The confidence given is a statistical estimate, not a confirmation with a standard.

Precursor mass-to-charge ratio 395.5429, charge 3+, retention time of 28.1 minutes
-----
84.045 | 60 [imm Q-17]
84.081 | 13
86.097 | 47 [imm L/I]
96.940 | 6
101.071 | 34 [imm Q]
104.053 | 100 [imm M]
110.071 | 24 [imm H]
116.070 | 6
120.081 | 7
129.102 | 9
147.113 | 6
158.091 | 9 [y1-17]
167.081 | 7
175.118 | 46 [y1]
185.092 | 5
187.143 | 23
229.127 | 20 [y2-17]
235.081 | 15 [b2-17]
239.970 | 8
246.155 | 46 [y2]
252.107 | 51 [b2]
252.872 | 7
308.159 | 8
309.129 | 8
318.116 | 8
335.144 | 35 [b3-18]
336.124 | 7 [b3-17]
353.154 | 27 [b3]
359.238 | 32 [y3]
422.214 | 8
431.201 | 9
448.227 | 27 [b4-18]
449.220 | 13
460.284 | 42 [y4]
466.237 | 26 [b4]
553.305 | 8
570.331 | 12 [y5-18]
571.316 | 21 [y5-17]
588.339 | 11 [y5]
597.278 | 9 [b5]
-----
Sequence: NHTLMQTIAR
Confidence: almost certain
Other candidates: none close
Formula: C49H85N17O15S; Calculated monoisotopic mass: 1183.6132 Da; Mass error: -5.3 ppm; Matched intensity: 82%; Bonds covered: 8 of 9; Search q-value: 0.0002; Taxon: Nitrospira moscoviensis; Measured neutral mass: 1183.607 Da; Residues whose order the peaks leave open: N1-H2

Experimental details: Sample source (organism): Nitrospira moscoviensis. Experimental condition: run type: fraction series; strain: M-1; genome: NZ_CP011801.1; material: cells; medium: NOB mineral salts medium with nitrite; setting: membrane bioreactor, steady state; extract: soluble protein fraction, high pH reversed-phase fractionated; fraction: high pH fraction 5. The digestion used trypsin. Acquisition was done on Q Exactive.